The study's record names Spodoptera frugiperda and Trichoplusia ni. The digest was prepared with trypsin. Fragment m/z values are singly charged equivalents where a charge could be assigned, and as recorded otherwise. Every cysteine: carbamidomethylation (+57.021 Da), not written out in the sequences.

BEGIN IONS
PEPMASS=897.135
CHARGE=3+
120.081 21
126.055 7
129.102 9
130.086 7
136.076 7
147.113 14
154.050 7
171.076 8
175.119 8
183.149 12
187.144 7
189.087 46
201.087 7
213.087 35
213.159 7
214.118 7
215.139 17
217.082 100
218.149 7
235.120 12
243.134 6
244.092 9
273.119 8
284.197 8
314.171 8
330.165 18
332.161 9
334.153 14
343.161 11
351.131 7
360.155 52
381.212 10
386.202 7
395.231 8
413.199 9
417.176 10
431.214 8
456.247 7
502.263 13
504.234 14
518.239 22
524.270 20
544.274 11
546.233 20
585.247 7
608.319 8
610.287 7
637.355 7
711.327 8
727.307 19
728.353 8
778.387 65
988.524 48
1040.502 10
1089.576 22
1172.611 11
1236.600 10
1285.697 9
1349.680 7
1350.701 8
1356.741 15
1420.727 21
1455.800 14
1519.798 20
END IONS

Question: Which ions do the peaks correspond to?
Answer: 129.102: y1-H2O, 130.086: y1-NH3, 136.076: imm. Y, 147.113: y1, 187.144: internal LT-CO, 189.087: a2, 213.159: internal VI, 214.118: internal NV, 215.139: internal LT, 217.082: b2, 218.149: y2, 235.120: internal PH, 243.134: internal EL, 244.092: internal EN, 273.119: internal TGN, 284.197: internal IVA, 330.165: b3, 332.161: internal ALM[+15.9949], 343.161: internal ENV, 381.212: y3, 386.202: internal LTGN, 413.199: b4-H2O, 431.214: b4, 456.247: internal LENV, 544.274: y4, 585.247: b6-NH3, 608.319: internal PLPHY, 778.387: y6, 988.524: y8, 1089.576: y9, 1172.611: y10-CH4SO, 1236.600: y10, 1285.697: y11-CH4SO, 1349.680: y11, 1420.727: y12, 1455.800: y13-CH4SO, 1519.798: y13

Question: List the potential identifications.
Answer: SELTGNLENVIVALM[+15.9949]TPLPHYYAK
How sure: 0.99
Other possibilities: none close

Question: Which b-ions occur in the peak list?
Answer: b2, b3 and b4.